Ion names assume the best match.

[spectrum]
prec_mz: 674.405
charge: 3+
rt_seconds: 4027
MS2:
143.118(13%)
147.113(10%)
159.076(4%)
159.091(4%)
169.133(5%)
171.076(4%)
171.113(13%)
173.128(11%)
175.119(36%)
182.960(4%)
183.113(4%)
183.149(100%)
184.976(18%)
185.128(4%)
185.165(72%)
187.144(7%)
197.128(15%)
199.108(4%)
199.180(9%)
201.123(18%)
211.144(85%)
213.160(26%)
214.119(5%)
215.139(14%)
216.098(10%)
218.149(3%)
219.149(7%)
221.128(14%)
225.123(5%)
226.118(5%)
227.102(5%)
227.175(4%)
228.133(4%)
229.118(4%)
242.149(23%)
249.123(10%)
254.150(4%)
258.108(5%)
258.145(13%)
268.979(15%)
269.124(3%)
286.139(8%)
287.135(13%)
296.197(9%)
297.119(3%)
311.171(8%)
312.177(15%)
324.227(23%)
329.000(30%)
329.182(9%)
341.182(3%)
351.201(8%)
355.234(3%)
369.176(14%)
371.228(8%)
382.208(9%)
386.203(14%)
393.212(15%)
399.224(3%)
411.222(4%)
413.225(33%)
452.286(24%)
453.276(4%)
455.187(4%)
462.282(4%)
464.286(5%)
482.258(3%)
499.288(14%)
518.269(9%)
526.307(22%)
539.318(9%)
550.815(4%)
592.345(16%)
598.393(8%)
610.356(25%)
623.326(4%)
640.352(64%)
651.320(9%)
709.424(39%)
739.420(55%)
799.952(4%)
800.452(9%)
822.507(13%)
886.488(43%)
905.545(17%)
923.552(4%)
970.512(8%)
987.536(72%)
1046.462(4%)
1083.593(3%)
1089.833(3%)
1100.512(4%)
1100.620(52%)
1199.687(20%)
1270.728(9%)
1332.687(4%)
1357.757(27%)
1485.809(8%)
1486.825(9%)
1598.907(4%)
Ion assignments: 175.119 -> y1 +R, 312.177 -> y2 +H, 413.225 -> y3 +T, 526.307 -> y4 +L, 640.352 -> y5 +N, 739.420 -> y6 +V, 886.488 -> y7 +F, 987.536 -> y8 +T, 1100.620 -> y9 +I, 550.815 -> y9^2+, 1199.687 -> y10 +V, 1270.728 -> y11 +A, 1357.757 -> y12 +S, 1485.809 -> y13 +Q, 1598.907 -> y14 +I, 799.952 -> y14^2+, 213.160 -> b2 +LV, 822.507 -> b8, 623.326 -> y5-NH3, 970.512 -> y8-NH3, 1083.593 -> y9-NH3, 185.165 -> a2, 258.145 -> internal SAV, 269.124 -> internal QSA-H2O, 287.135 -> internal QSA, 311.171 -> internal IQS-H2O, 324.227 -> internal PII, 329.182 -> internal IQS, 355.234 -> internal IIQ, 371.228 -> internal SAVI, 386.203 -> internal QSAV, 452.286 -> internal PIIQ, 539.318 -> internal PIIQS, 610.356 -> internal PIIQSA
Putative peptide: LVPIIQSAVITFVNLTHR
Match confidence: 99%
Formula: C94H157N25O24
Calculated monoisotopic mass: 2020.1833 Da
Matched intensity: 50%
Protein: FCD domain protein (lldR, C7GBL0)
Location: 165-182

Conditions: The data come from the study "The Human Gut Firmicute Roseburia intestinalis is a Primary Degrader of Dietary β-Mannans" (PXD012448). This sample is of Roseburia intestinalis L1-82 origin. Recorded for this sample: strain: L1-82; genome: PRJNA30005; medium: YCFA with 0.5% glucose; time: mid-exponential phase. The digest was prepared with trypsin. Acquired on Q Exactive with HCD.